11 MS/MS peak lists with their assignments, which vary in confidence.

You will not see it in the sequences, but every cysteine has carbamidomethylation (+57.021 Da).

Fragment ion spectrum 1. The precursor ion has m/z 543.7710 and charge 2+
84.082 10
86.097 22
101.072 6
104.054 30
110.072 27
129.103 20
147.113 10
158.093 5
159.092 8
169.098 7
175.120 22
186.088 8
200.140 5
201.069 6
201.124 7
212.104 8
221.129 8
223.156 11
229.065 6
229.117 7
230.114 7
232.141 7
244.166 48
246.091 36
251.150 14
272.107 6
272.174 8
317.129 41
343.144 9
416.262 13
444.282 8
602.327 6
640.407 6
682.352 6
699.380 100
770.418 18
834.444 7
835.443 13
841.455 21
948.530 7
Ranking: no peptide assigned

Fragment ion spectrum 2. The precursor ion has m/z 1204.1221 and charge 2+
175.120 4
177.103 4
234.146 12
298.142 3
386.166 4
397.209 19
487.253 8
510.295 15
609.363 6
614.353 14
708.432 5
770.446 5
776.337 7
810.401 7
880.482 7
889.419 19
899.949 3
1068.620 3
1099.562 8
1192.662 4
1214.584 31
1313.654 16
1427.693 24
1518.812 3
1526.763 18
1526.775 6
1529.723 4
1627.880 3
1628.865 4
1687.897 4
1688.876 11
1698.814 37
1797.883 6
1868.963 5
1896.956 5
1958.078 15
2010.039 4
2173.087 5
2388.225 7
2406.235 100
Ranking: none found

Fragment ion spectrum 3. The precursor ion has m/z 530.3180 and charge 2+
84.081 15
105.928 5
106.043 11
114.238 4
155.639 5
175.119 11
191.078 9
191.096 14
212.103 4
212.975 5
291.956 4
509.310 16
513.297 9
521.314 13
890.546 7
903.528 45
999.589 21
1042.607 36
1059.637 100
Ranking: unknown

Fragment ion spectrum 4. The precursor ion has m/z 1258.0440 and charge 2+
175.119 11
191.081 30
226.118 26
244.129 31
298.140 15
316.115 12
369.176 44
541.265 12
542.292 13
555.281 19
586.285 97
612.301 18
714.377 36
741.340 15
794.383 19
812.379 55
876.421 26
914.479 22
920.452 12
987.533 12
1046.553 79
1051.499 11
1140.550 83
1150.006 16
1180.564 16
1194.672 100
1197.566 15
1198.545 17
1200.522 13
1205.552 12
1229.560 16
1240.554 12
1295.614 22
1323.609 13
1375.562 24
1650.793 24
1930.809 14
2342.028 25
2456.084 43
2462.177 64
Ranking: no confident match

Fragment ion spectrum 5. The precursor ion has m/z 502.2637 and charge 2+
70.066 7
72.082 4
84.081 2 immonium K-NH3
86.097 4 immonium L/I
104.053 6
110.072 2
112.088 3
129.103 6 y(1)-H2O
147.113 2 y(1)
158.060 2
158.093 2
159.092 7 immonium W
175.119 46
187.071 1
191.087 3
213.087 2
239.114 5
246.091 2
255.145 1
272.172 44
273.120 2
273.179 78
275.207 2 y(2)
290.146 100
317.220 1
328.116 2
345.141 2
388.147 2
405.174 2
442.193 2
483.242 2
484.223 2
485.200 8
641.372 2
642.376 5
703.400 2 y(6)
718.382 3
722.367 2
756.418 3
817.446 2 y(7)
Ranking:
  WNDEAIKK: toss-up, 40%

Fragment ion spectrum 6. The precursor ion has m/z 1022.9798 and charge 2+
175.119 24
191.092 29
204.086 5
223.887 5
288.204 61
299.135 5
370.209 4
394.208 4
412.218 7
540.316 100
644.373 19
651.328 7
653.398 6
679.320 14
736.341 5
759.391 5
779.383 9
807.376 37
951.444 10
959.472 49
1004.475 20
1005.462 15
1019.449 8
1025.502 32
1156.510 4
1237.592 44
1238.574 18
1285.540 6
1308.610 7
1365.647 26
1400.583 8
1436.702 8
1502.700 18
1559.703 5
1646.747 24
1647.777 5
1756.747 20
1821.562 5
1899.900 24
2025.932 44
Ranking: no peptide assigned

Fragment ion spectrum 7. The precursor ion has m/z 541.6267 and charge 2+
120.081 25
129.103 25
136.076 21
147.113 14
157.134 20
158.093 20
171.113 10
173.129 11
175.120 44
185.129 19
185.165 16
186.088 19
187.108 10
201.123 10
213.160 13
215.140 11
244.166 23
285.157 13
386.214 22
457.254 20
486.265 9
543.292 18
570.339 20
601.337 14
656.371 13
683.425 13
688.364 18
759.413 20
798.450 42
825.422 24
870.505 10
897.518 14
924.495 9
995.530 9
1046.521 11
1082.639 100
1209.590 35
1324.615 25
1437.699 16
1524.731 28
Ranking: unidentified

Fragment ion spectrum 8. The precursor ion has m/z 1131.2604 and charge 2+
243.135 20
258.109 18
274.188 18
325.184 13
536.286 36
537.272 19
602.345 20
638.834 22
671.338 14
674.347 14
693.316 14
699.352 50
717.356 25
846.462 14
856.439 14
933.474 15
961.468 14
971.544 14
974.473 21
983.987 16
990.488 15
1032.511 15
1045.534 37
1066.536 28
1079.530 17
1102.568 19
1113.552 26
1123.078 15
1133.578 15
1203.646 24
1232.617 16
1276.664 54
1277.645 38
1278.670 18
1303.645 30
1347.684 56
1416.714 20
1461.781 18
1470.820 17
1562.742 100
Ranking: no reliable match

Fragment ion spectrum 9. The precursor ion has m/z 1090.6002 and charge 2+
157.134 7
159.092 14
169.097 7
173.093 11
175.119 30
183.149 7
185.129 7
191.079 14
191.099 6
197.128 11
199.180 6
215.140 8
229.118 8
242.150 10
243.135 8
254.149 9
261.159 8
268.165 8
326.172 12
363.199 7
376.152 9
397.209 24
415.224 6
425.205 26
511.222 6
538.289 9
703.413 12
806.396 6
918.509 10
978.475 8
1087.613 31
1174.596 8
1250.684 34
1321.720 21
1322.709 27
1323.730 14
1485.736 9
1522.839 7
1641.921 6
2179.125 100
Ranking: none found

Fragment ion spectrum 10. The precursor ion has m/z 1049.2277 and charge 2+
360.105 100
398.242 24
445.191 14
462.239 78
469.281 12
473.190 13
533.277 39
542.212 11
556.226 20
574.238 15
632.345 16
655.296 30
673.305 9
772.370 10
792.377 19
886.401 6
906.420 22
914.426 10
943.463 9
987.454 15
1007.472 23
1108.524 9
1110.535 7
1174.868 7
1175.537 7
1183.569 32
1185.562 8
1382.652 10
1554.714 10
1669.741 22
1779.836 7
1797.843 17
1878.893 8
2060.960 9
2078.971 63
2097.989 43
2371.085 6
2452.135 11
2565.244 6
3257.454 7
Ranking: no peptide assigned

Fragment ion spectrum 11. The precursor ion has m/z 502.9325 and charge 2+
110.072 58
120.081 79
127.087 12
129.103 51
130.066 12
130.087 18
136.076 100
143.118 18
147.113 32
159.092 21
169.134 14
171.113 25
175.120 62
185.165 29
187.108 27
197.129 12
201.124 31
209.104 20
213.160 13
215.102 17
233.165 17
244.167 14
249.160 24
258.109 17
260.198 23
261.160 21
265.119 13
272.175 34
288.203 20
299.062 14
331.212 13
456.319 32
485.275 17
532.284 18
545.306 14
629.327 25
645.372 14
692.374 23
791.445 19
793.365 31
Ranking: not identified

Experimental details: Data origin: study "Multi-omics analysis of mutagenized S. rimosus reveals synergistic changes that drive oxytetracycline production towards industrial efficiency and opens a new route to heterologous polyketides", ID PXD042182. The sample analysed here came from Streptomyces rimosus subsp. rimosus. Multi-omics comparison of wild-type Streptomyces rimosus with a classical-mutagenesis oxytetracycline hyperproducer, and a derivative in which the oxytetracycline cluster was deleted, grown in mannitol minimal medium. Label-free proteomes were taken during the oxytetracycline production phase (24 h) in biological triplicates. The runs here are MaxQuant peak-list partitions that each contain spectra from all samples. Proteolysis: trypsin. Spectra from Q Exactive HF. Charge deconvolution was applied to those fragments whose charge was readable.